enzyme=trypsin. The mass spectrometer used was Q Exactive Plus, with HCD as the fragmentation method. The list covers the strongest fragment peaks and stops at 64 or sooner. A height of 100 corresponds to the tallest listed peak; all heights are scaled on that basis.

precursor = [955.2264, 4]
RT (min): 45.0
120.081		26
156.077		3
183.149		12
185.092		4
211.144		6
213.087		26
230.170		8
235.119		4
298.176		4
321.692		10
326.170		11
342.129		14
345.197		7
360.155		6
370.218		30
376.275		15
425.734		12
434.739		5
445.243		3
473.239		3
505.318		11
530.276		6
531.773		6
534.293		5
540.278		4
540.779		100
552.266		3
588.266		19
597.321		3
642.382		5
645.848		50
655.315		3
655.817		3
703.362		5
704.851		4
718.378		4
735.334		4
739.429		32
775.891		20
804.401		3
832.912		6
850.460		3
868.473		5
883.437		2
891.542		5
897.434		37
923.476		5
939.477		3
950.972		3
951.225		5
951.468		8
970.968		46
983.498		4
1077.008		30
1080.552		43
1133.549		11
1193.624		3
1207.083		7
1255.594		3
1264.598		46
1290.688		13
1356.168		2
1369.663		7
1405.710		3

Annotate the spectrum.
120.081: immonium F
183.149: PL-CO internal
185.092: PD-CO internal
211.144: PL internal
213.087: PD internal
230.170: cleaved tag
235.119: PH internal
321.692: y3 2+
326.170: PDL internal
342.129: PDE internal
345.197: b1
360.155: FPD internal
370.218: y4 2+
376.275: y1
425.734: y5-H2O 2+
434.739: y5 2+
473.239: FPDL internal
505.318: y2
530.276: b3
531.773: y7-H2O 2+
534.293: b8 2+
540.779: y7 2+
552.266: PLPDE internal
588.266: PDLFD internal
597.321: y8 2+
642.382: y3
645.848: y9 2+
703.362: y10 2+
718.378: b12 2+
739.429: y4
775.891: b13 2+
804.401: b14 2+
832.912: b15 2+
850.460: y5-H2O
868.473: y5
897.434: b16 2+
939.477: y14 2+
950.972: precursor-NH3 4+
951.225: precursor-NH3 4+ M+1
951.468: precursor-NH3 4+ M+2
970.968: b17 2+
983.498: y6
1077.008: b19 2+
1080.552: y7
1133.549: b20 2+
1207.083: b21 2+
1255.594: b22-H2O 2+
1264.598: b22 2+
1290.688: y9
1369.663: b24 2+
1405.710: y10

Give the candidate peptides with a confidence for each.
[TMT6plex]-DNAPQGVRPAAEDGGEFPDLFDPLPDEPHEK[TMT6plex] (confidence 99%)

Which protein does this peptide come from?
PH domain-containing protein (E8L03_18710, A0ABX6NKT6), residues 155 to 185; it is shared, with other genes numbering 1.

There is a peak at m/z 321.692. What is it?
m/z 321.692 is y3 2+: the last 3 residues (HEK), charge 2+.

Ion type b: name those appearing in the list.
b1, b3, b8, b12, b13, b14, b15, b16, b17, b19, b20, b21, b22 and b24.